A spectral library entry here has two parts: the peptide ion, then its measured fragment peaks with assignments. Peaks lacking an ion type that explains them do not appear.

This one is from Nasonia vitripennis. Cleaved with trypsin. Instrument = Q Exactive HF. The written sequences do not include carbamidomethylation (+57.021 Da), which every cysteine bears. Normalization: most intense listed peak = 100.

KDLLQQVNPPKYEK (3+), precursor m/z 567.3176
129.102 43 y1-H2O
130.086 7 y1-NH3
136.076 18 immonium Y
147.112 14 y1
244.128 11 b2
299.681 16 b5++
323.206 9 internal PPK
357.212 9 b3
363.709 11 b6++
381.212 22 y6++
429.717 9 y7-NH3++
439.213 12 y3
470.301 25 b4
581.327 12 b5-NH3
598.356 23 b5
664.363 35 y5
709.387 14 b6-NH3
726.415 33 b6
761.417 100 y6
858.432 20 y7-NH3
875.458 37 y7
939.517 9 b8
974.516 8 y8
Assignment confidence: 99%

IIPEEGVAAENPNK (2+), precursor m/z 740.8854
129.102 18 y1-H2O
130.086 8 y1-NH3
147.112 12 y1
199.107 27 internal PE-CO
199.180 52 a2
212.103 3 internal NP
227.102 51 internal PE
227.174 15 b2
341.182 7 y3-NH3
356.144 33 internal PEE
358.208 23 y3
413.164 12 internal PEEG
472.249 17 y4
512.233 20 internal PEEGV
583.268 9 internal PEEGVA
584.262 5 y5-NH3
601.296 12 y5
618.792 6 y12-H2O++
619.295 8 y12-H2O++ 13C
627.799 100 y12++
672.329 25 y6
743.366 55 y7
842.430 7 y8
899.453 28 y9
1010.488 3 y10-H2O
1028.497 47 y10
1157.533 17 y11
1254.594 57 y12
Assignment confidence: 99%

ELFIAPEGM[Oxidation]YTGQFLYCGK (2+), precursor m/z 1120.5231
204.134 16 y2
215.139 24 a2
227.102 11 internal PE
233.164 24 internal LF-CO
243.133 75 b2
261.159 29 internal LF
332.196 10 internal FIA
364.164 38 y3
372.191 30 b3-H2O
390.202 100 b3
431.158 10 internal PEGM[Oxidation]
475.290 16 a4
485.277 13 b4-H2O
503.287 22 b4
527.227 36 y4
556.312 24 b5-H2O
640.311 18 y5
787.374 20 y6
801.867 17 y14-CH4SO++
833.864 57 y14++
869.381 24 y15++
972.461 30 y8
1073.506 26 y9
1236.575 32 y10
1376.637 14 y12-CH4SO
1440.618 19 y12
1602.725 73 y14-CH4SO
1666.723 97 y14
1673.757 22 y15-CH4SO
1737.770 30 y15
Assignment confidence: 99%

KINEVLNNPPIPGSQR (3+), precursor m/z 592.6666
175.119 13 y1
272.645 17 y5++
426.239 48 y8++
463.258 9 b8++
527.262 9 y5-NH3
544.283 100 y5
584.345 14 b5
657.363 8 y6
697.435 10 b6
754.420 61 y7
794.439 7 b7-NH3
811.471 11 b7
851.473 23 y8
908.485 17 b8-NH3
925.513 22 b8
Assignment confidence: 99%

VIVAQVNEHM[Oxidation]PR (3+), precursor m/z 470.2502
101.071 17 immonium Q
104.053 14 immonium M
110.072 15 immonium H
175.118 13 y1
185.165 100 a2
213.159 39 b2
272.172 16 y2
299.171 22 internal VAQ
419.212 6 y3
449.714 4 y7++
504.738 9 y8-H2O++
505.228 15 y8-NH3++
513.743 9 y8++
517.263 12 y9-CH4SO++
549.262 20 y9++
556.259 13 y4
566.794 12 y10-CH4SO++
598.794 24 y10++
685.303 9 y5
735.356 16 y6-CH4SO
799.352 23 y6
834.419 12 y7-CH4SO
898.418 20 y7
1026.481 3 y8
Assignment confidence: 99%